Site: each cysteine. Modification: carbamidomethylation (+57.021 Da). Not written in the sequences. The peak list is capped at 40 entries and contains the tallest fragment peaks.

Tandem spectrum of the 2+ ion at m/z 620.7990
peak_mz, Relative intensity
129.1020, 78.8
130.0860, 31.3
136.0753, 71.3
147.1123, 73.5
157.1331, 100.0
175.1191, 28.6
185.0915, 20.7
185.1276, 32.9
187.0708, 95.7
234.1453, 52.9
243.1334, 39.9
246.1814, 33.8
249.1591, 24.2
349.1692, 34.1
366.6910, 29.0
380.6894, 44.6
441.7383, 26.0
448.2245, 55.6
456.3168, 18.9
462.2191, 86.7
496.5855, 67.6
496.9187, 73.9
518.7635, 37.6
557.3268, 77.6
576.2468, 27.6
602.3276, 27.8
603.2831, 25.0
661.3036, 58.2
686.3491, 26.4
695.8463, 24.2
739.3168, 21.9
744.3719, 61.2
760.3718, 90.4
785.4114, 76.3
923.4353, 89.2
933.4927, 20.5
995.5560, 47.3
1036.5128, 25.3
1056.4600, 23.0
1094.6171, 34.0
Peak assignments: 136.0753 imm. Y, 157.1331 a_2, 185.1276 b_2, 187.0708 y_2-H2O, 380.6894 b_7++, 462.2191 b_8++, 518.7635 b_9++, 661.3036 b_6, 760.3718 b_7, 923.4353 b_8, 1036.5128 b_9
Plausible peptides:
- ALSDHHVYLEG (prob. 0.98)
Mods: none
Mass error: -4.0 ppm
Backbone bonds with an ion: 5 of 10
Peptide ends: one end was not made by the enzyme

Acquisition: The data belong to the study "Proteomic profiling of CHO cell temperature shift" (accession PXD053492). This sample is of Cricetulus griseus origin. Conditions of this sample: strain: CHO-K1 (monoclonal antibody producing); material: cells; medium: SFM-II; treatment: 37 °C (no shift). Cleaved with trypsin. Spectra from Orbitrap Eclipse, fragmentation method HCD.